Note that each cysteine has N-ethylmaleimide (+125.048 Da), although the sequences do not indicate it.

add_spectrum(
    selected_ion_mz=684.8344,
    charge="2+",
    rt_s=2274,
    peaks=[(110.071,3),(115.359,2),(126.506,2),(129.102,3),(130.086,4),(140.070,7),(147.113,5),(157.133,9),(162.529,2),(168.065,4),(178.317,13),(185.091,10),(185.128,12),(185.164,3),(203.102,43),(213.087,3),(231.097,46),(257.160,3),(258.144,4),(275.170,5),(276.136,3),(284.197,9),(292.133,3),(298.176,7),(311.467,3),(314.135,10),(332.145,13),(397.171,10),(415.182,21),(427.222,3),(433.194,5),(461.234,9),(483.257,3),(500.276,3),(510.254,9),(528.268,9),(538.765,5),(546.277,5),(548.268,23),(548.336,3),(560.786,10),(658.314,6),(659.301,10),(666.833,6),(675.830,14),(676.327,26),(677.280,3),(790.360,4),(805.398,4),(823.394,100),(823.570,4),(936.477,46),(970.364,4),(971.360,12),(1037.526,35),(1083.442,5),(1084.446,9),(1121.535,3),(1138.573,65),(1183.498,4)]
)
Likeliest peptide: TETTLFQSGEQK 0.99
Mods: none; Elemental formula: C58H93N15O23; Monoisotopic mass: 1367.6569 Da; Matched intensity: 74%; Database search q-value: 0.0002; Protein match: FGENESH: predicted gene_1.700 protein (FGENESH: predicted gene_1.700, A0A0K3C5A8); Location: 794-805; Taxon: Rhodotorula toruloides; Neutral mass: 1367.654 Da
Fragment matches:
129.102 y1-H2O+
130.086 y1-NH3+
147.113 y1+
203.102 a2+
213.087 b2-H2O+
231.097 b2+
257.160 y2-H2O+
258.144 y2-NH3+
275.170 y2+
276.136 int(FQ)
314.135 b3-H2O+
332.145 b3+
415.182 b4-H2O+
433.194 b4+
461.234 y4+
528.268 b5-H2O+
546.277 b5+
548.268 y5+
560.786 y10-H2O++
658.314 y6-H2O+
659.301 y6-NH3+
675.830 p-H2O++
676.327 y6+
823.394 y7+
936.477 y8+
1037.526 y9+
1138.573 y10+

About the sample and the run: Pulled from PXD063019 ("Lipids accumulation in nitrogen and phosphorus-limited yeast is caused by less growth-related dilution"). Species in the dataset: Yarrowia lipolytica and Rhodotorula toruloides. Conditions of this sample: strain: IFO0880; material: cells; method: label-free data-dependent acquisition, Orbitrap Fusion Lumos. Digestion: trypsin. Fragmentation was carried out by HCD.